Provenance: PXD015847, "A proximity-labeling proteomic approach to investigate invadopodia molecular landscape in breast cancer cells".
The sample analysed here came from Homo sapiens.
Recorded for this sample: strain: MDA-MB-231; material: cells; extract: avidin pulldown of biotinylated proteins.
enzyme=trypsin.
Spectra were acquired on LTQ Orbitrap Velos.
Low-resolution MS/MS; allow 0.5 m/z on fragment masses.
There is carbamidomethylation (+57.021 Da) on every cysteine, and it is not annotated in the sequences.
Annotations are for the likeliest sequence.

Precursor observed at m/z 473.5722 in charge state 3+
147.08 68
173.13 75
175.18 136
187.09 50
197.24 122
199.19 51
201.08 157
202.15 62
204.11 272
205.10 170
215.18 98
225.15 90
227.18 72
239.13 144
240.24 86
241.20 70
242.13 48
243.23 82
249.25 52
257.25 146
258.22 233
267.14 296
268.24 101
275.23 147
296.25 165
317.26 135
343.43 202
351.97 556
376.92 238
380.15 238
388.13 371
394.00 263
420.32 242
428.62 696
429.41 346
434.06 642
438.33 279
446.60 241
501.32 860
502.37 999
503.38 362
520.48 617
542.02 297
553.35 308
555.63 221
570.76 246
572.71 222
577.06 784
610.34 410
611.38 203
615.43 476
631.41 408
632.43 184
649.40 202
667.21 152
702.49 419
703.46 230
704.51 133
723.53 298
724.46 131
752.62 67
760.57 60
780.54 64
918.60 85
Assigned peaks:
| m/z | ion |
|---|---|
| 147.08 | y1+ +K |
| 275.23 | y2+ +Q |
| 501.32 | y4+ +PE |
| 615.43 | y5+ +N |
| 752.62 | y6+ +H |
| 376.92 | y6++ |
| 420.32 | y7++ +S |
| 520.48 | y9++ +SL |
| 577.06 | y10++ +L |
| 267.14 | b2+ +(+27.99)-TH |
| 380.15 | b3+ +L |
| 667.21 | b6+ +SLS |
| 918.60 | b8+ +HN |
| 572.71 | b10++ +PE |
| 257.25 | y2-H2O+ |
| 258.22 | y2-NH3+ |
| 249.25 | b2-H2O+ |
| 649.40 | b6-H2O+ |
| 239.13 | a2+ |
ID: (+27.99)-THLSLSHNPEQK 85%
PTMs: formylation on the N-terminus | Monoisotopic mass: 1417.6950 Da | Intensity explained: 33% | Bond coverage: 8 of 11 | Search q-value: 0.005 | Protein: C-1-tetrahydrofolate synthase, cytoplasmic (MTHFD1, P11586) | Taxon: Homo sapiens | Order not fixed by the main ion series: T1-H2, S4-L5, P9-E10